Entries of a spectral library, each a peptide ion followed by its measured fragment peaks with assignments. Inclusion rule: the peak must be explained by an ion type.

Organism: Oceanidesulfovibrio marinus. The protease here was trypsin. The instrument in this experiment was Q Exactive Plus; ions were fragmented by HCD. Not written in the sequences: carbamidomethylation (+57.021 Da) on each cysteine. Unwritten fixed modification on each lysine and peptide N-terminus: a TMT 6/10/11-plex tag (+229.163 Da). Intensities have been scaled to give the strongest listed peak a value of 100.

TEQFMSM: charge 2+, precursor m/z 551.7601
104.053;65 Imm-M
120.081;92 Imm-F
150.058;84 y_1+
219.080;23 y_2-H2O+
230.170;36 intact tag
237.090;78 y_2+
460.260;26 b_2+
588.319;100 b_3+
707.392;33 a_4+
735.387;98 b_4+
838.431;10 a_5+
866.427;23 b_5+
Est. probability: 95%

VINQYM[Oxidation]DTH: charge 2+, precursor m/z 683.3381
110.071;37 Imm-H
136.076;13 Imm-Y
156.077;100 y_1+
230.170;18 intact tag
239.113;12 y_2-H2O+
257.124;37 y_2+
329.238;16 b_1+
372.150;10 y_3+
442.322;11 b_2+
651.337;43 prec-CH4SO++
819.492;9 a_5+
847.488;12 b_5+
1045.552;18 b_7-CH4SO+
1109.548;9 b_7+
1146.601;7 b_8-CH4SO+
Est. probability: 99%

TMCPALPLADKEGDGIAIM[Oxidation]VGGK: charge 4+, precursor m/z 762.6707
183.149;5 LP-CO internal
211.144;5 LP internal
219.116;12 M[Oxidation]V-CO internal
230.170;10 intact tag
247.111;6 M[Oxidation]V internal
261.126;7 IM[Oxidation] internal
282.181;5 PAL internal
332.163;7 AIM[Oxidation] internal
368.714;9 y_5++
376.275;13 y_1+
433.297;27 y_2+
490.318;100 y_3+
589.387;46 y_4+
622.289;15 b_3+
672.424;12 y_5-CH4SO+
736.422;15 y_5+
746.671;5 prec-CH4SO++++
746.920;6 prec-CH4SO++++ iso1
747.171;6 prec-CH4SO++++ iso2
790.378;22 b_5+
828.965;6 b_11++
893.485;5 b_12++
903.462;28 b_6+
979.510;8 b_14++
1008.020;17 b_15++
1064.560;15 b_16++
1073.101;6 y_17++
1100.081;30 b_17++
1156.623;8 b_18++
Est. probability: 99%